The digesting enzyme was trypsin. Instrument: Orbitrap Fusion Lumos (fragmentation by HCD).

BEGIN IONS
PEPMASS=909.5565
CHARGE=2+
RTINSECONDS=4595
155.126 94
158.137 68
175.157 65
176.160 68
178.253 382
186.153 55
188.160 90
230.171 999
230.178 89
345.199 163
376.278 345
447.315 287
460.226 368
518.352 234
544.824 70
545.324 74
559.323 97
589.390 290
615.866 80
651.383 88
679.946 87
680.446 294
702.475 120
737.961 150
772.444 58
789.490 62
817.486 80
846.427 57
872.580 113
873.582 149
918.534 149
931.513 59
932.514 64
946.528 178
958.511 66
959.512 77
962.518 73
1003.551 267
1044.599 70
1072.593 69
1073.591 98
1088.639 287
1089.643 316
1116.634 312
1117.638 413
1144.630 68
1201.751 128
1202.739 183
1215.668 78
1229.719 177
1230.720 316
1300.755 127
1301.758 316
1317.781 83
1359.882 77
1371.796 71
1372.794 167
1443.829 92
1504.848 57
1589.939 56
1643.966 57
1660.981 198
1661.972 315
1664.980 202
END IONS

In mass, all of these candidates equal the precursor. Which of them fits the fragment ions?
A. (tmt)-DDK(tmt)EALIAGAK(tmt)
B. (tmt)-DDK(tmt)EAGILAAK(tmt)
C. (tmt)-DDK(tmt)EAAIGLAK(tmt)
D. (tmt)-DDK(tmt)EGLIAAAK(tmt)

It's D: (tmt)-DDK(tmt)EGLIAAAK(tmt). b and y ions matched to peaks: 9 for A, 11 for B, 9 for C and 16 for D.

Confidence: confident
Fragment annotation: 230.171 intact tag; 1117.638 b6 M+1; 460.226 b2; 376.278 y1; 1089.643 a6 M+1; 1116.634 b6; 589.390 y4; 447.315 y2; 1088.639 a6; 1003.551 b5; 518.352 y3; 946.528 b4; 1229.719 b7; 345.199 b1; 918.534 a4; 1300.755 b8; 702.475 y5; 872.580 y7; 679.946 y9++; 817.486 b3; 1371.796 b9; 789.490 a3